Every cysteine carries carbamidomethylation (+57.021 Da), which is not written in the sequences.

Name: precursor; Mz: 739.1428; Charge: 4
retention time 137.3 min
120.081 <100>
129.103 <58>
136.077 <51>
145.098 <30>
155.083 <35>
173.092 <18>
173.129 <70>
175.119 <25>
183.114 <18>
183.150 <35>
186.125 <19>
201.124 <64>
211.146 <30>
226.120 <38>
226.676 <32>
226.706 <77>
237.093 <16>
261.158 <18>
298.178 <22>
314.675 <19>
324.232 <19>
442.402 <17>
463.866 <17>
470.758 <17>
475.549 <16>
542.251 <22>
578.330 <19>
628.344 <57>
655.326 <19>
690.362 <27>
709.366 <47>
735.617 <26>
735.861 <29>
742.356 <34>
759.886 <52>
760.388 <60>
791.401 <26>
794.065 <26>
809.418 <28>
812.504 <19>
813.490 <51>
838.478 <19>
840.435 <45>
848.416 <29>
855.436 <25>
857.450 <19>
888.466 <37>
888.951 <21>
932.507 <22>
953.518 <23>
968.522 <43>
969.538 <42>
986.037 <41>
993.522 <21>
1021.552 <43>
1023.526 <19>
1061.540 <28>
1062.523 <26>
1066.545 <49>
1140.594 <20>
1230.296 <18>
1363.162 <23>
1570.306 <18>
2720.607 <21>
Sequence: TVEFQHIIPISAVTGEGIEELKNCIR
Confidence: 0.90
Other contenders: none found
Modified residues: only the fixed ones; Formula: C130H213N35O41S; Theoretical neutral mass: 2952.5379 Da; Precursor error: +1.4 ppm; Cleavages seen: 12 of 25; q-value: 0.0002; Species: Homo sapiens; Observed mass: 2952.542 Da; Order taken from the database: T1-V2, E3-H6, P9-I10, S11-A12, G15-I18, E20-L21, K22-I25
Identified fragments: 120.081 [imm(F)], 173.129 [a2], 201.124 [b2], 760.388 [y13++ iso1], 759.886 [y13++], 709.366 [y12++], 968.522 [b8], 888.466 [y16++], 742.356 [b6], 809.418 [y14++], 1061.540 [y8], 690.362 [y5], 855.436 [b7], 175.119 [y1], 932.507 [y7], 298.178 [PIS internal], 993.522 [y18++], 183.114 [b2-H2O]

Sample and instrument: Species sampled: Homo sapiens. Sample conditions: strain: HEK293T; material: nuclear extract; extract: pull-down with biotinylated G4-containing core promoter DNA; treatment: vehicle (DMSO). The proteins had been digested by trypsin. Spectra from Orbitrap Exploris 480, fragmentation method HCD.